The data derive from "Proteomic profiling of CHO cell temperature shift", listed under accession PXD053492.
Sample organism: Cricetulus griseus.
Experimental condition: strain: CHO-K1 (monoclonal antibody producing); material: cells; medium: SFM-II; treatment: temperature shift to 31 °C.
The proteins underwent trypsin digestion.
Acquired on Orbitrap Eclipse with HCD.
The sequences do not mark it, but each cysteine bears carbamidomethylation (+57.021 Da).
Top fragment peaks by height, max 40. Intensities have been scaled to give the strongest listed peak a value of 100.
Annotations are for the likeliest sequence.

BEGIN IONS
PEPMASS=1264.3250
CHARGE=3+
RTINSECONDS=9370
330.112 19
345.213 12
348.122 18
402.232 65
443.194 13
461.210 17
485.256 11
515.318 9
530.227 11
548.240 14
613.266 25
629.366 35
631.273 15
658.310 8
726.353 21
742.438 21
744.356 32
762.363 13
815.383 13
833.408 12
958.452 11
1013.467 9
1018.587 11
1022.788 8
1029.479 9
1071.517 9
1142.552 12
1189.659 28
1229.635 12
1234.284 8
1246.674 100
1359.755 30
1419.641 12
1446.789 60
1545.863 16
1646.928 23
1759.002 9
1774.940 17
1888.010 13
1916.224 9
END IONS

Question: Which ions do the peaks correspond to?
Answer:
- y3+, 345.21
- y4+, 402.23
- y5+, 515.32
- y6+, 629.37
- y7+, 742.44
- y9+, 1018.59
- y11+, 1189.66
- y12+, 1246.67
- y13+, 1359.76
- y14+, 1446.79
- y15+, 1545.86
- y16+, 1646.93
- y17+, 1774.94
- b3+, 348.12
- b4+, 461.21
- b5+, 548.24
- b7+, 762.36
- b8+, 833.41
- b13+, 1419.64
- y12-NH3+, 1229.64
- b3-H2O+, 330.11
- b4-H2O+, 443.19
- b5-H2O+, 530.23
- b6-H2O+, 631.27
- b7-H2O+, 744.36
- b8-H2O+, 815.38
- internal EIIE, 485.26

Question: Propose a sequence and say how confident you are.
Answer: DMTLSTIASEQEIIEELIQTVSLGGNYLLNIGPTK
Conf.: 99%

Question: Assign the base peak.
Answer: The ion y12+ accounts for m/z 1246.674: the last 12 residues (GGNYLLNIGPTK), charge 1+.